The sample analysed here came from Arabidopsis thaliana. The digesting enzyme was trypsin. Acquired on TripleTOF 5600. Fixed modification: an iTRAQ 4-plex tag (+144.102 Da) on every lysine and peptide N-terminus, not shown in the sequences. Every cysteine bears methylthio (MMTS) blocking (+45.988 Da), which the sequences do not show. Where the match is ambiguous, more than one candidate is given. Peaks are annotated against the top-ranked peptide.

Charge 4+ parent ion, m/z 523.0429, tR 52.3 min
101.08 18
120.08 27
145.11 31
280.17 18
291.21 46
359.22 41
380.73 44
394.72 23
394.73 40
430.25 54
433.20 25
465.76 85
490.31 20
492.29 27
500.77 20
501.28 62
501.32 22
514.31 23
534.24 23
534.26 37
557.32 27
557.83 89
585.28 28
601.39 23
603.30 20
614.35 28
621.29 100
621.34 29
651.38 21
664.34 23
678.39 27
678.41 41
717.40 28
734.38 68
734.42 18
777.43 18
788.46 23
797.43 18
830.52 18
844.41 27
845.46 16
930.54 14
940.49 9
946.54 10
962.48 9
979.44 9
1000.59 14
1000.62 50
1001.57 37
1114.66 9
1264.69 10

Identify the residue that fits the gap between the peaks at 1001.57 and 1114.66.
A difference of 113.09 is observed; it matches leucine or isoleucine (L/I), residue mass 113.08.

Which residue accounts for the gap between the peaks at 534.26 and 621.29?
For a gap of 87.03, the match is serine (S), with residue mass 87.03.

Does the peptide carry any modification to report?
No modifications to list.

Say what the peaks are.
y5 (534.26) | y6 (621.29) | y7 (734.38) | b4 (717.40) | b5 (788.46) | b5 2+ (394.73) | b6 2+ (430.25) | b7 (930.54) | b7 2+ (465.76) | b8 (1001.57) | b8 2+ (501.28) | b9 (1114.66) | b9 2+ (557.83) | b11 2+ (678.39) | y8-H2O (844.41) | b8-H2O 2+ (492.29) | tag ion (145.11)

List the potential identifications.
GKENAAAALLQLSTNSGR - 0.99

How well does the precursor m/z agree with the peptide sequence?
A theoretical m/z of 523.0456 puts the error at -5.1 ppm.

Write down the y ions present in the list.
y5, y6 and y7.

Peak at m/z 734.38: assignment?
Assignment for m/z 734.38: y7, i.e. the last 7 residues (LSTNSGR), charge 1+.